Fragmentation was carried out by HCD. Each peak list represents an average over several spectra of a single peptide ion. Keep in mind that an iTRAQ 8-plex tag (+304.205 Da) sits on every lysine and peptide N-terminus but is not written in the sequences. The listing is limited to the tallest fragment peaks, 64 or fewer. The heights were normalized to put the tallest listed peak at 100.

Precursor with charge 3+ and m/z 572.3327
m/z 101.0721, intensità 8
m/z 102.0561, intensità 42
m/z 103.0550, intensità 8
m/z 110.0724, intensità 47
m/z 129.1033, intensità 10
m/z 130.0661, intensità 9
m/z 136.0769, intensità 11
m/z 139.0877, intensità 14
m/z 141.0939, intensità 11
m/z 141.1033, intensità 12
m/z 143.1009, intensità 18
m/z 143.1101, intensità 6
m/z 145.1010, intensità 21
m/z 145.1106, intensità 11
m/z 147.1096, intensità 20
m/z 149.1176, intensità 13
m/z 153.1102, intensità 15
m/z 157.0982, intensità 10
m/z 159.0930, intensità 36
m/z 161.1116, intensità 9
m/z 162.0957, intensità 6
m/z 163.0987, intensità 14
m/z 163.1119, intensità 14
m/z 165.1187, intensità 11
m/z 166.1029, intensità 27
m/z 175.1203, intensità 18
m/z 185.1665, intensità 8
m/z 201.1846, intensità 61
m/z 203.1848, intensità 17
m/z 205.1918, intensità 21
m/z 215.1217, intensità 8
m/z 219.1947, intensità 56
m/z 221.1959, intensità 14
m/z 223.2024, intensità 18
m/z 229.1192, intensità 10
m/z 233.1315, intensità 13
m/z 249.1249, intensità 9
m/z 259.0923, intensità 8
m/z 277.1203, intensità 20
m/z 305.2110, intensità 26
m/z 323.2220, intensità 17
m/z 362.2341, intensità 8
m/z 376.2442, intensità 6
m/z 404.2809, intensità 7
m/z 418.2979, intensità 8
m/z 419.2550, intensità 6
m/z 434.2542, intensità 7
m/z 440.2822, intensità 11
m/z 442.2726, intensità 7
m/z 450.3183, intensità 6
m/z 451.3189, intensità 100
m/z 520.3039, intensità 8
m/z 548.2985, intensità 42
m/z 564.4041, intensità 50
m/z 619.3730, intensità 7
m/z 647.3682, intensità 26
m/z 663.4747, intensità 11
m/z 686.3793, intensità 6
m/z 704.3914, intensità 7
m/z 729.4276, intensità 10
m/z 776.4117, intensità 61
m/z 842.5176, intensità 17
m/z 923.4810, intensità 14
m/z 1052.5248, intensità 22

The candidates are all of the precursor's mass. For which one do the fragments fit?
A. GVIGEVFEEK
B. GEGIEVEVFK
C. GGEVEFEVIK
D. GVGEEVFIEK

C, sequence GGEVEFEVIK. The matched b and y ions number 2 for A, 3 for B, 10 for C and 4 for D.

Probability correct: 0.99
What each peak is: {"y1": 451.32, "y2": 564.40, "y3": 663.47, "b1": 362.23, "b2": 419.26, "b3": 548.30, "b4": 647.37, "b5": 776.41, "b6": 923.48, "b7": 1052.52, "a3": 520.30, "a4": 619.37, "E immonium": 102.06, "whole tag": 305.21}